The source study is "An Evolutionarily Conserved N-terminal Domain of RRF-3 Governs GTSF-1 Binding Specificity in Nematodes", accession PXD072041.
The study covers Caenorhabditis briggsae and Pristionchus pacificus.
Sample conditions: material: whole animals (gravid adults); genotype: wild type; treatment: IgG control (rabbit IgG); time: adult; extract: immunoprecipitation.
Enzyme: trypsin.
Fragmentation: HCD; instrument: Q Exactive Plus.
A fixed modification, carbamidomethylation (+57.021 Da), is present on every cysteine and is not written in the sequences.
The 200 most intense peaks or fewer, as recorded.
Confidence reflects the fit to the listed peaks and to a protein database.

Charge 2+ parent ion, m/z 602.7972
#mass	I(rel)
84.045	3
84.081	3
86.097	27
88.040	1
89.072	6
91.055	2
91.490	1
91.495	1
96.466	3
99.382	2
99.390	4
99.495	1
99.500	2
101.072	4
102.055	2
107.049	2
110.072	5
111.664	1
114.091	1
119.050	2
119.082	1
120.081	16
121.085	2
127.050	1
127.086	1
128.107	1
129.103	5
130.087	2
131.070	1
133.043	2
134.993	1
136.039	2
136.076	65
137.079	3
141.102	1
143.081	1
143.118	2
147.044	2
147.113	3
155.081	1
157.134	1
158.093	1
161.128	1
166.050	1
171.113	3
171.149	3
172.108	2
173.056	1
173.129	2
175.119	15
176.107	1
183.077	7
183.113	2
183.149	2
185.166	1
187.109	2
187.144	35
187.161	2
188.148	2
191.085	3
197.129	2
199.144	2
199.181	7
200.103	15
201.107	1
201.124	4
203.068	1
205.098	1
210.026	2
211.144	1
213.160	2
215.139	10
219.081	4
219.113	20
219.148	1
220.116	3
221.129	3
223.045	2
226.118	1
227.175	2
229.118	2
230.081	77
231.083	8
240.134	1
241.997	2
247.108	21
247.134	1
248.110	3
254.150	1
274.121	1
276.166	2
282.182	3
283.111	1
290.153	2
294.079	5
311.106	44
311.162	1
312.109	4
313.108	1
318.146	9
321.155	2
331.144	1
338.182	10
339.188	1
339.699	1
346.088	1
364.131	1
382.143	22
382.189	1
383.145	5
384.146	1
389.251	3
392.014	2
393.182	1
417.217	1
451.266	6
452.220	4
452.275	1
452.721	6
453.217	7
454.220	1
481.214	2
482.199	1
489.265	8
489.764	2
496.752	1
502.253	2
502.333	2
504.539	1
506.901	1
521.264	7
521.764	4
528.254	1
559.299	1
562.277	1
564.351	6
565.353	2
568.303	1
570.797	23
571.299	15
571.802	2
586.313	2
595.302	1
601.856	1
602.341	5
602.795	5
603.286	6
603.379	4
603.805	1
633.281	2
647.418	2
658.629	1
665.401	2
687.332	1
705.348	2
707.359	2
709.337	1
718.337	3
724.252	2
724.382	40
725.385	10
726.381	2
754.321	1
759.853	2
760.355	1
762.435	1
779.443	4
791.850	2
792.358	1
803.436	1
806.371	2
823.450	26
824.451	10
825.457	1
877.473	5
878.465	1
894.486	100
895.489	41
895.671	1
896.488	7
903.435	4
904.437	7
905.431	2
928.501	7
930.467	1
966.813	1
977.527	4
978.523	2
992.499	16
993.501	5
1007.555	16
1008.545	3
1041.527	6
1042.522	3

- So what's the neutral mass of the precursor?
  Result 1203.580 Da; calc: (m/z − 1.00728) × 2.

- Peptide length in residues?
  Residue count: 9.

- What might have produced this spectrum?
  YM(ox)AVCLLYR
Probability correct: 99%
Next best: none close

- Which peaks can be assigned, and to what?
  86.097: imm. L/I
133.043: imm. C(cam)
136.076: imm. Y
137.079: imm. Y iso1
143.118: int. AV-CO
158.093: y(1)-NH3
171.113: int. AV
175.119: y(1)
191.085: int. M(ox)A-CO
199.181: int. LL-CO
219.081: int. M(ox)A
227.175: int. LL
247.108: b(2)-CH4SO
248.110: b(2)-CH4SO iso1
274.121: int. CL
283.111: a(2)
311.106: b(2)
312.109: b(2) iso1
318.146: b(3)-CH4SO
321.155: y(2)-NH3
331.144: int. AVC
338.182: y(2)
339.188: y(2) iso1
364.131: b(3)-H2O
382.143: b(3)
383.145: b(3) iso1
384.146: b(3) iso2
451.266: y(3)
453.217: a(4)
454.220: a(4) iso1
481.214: b(4)
489.265: y(8)-CH4SO++
489.764: y(8)-CH4SO++ iso1
521.264: y(8)++
521.764: y(8)++ iso1
564.351: y(4)
565.353: y(4) iso1
570.797: precursor-CH4SO++
571.299: precursor-CH4SO++ iso1
571.802: precursor-CH4SO++ iso2
602.795: precursor++
707.359: y(5)-NH3
724.382: y(5)
725.385: y(5) iso1
754.321: b(6)
823.450: y(6)
824.451: y(6) iso1
825.457: y(6) iso2
894.486: y(7)
895.489: y(7) iso1
896.488: y(7) iso2
977.527: y(8)-CH4SO
978.523: y(8)-CH4SO iso1
1041.527: y(8)
1042.522: y(8) iso1